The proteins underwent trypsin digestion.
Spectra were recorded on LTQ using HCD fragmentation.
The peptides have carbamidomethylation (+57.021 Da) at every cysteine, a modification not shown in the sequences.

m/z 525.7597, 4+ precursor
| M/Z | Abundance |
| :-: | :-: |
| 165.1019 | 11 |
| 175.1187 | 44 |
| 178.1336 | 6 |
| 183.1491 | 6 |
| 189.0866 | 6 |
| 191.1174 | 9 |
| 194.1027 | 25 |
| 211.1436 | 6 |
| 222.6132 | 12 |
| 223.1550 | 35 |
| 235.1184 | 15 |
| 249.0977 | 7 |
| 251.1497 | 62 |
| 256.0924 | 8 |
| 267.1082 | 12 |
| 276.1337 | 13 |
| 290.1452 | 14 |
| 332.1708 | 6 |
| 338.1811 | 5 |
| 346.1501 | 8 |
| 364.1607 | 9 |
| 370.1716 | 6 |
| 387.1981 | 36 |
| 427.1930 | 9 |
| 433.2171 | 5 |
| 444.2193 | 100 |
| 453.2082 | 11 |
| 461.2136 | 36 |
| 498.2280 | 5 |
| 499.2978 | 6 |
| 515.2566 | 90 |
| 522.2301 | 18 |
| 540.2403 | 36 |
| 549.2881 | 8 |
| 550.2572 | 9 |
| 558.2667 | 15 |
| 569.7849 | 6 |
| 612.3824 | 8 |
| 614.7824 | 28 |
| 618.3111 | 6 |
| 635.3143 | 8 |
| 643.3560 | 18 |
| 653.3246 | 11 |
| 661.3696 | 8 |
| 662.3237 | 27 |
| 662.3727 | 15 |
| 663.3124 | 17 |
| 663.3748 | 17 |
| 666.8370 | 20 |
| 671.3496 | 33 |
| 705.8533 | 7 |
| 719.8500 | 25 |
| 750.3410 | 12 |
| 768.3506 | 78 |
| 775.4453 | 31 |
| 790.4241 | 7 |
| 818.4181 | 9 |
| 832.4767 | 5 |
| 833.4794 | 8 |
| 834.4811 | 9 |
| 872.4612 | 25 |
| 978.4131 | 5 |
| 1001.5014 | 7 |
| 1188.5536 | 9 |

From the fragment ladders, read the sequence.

Taking the precursor at m/z 525.7597 with its charge of 4+, we get a neutral mass of 2099.010 Da.

We read the y series from the C-terminus, starting from water plus a proton (19.018):
y1 175.1187: +156.1009 = R
y2 290.1452: +115.0265 = D
y3 387.1981: +97.0529 = P
y4 444.2193: +57.0212 = G
y5 515.2566: +71.0373 = A
y6 662.3237: +147.0671 = F
y8 872.4612: +210.1375 = a gap (could be L/I + P, in either order)
y9 1001.5014: +129.0402 = E
The last y ion falls 1098.52 short of MH+, which corresponds to an unresolved gap

In the b series, reading runs from the N-terminus and begins at a proton (1.007):
b2 251.1497: +250.1424 = a gap (could be H + L/I, in either order)
b3 338.1811: +87.0314 = S
b4 453.2082: +115.0271 = D
b5 540.2403: +87.0321 = S
b6 653.3246: +113.0843 = L/I
b7 768.3506: +115.0260 = D

The complement of y 1001.5014 lies 331.17 from b 768.3506: an unresolved gap

These steps get as far as [250.1424]SDSLD[331.17]E[210.1375]FAGPDR, leaving the gaps open. L = Leu or Ile.

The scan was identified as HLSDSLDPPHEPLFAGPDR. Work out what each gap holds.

Gap 250.1424 -> HL (250.143)
Gap 331.17 -> PPH (331.164)
Gap 210.1375 -> PL (210.137)
Calculated mass 2099.007 Da; observed 2099.010 Da.

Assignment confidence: almost certain, 99%
What each peak is: y(1) (175.12), internal-PL-CO (183.15), y(3)++ (194.10), internal-PL (211.14), y(4)++ (222.61), a(2) (223.16), internal-PH (235.12), internal-HE-H2O (249.10), b(2) (251.15), internal-HE (267.11), internal-FAG (276.13), y(2) (290.15), internal-PPH (332.17), b(3) (338.18), internal-PHE-H2O (346.15), internal-PHE (364.16), y(3)-NH3 (370.17), y(3) (387.20), y(4)-NH3 (427.19), y(4) (444.22), b(4) (453.21), internal-PPHE (461.21), y(5)-NH3 (498.23), y(5) (515.26), b(5)-H2O (522.23), b(5) (540.24), b(10)++ (550.26), internal-PPHEP (558.27), y(10)++ (569.78), b(11)++ (614.78), y(11)++ (618.31), b(6)-H2O (635.31), b(6) (653.32), y(6) (662.32), b(12)++ (663.31), y(12)++ (666.84), internal-PPHEPL (671.35), b(13)++ (719.85), b(7)-H2O (750.34), b(7) (768.35), y(8) (872.46), y(9) (1001.50)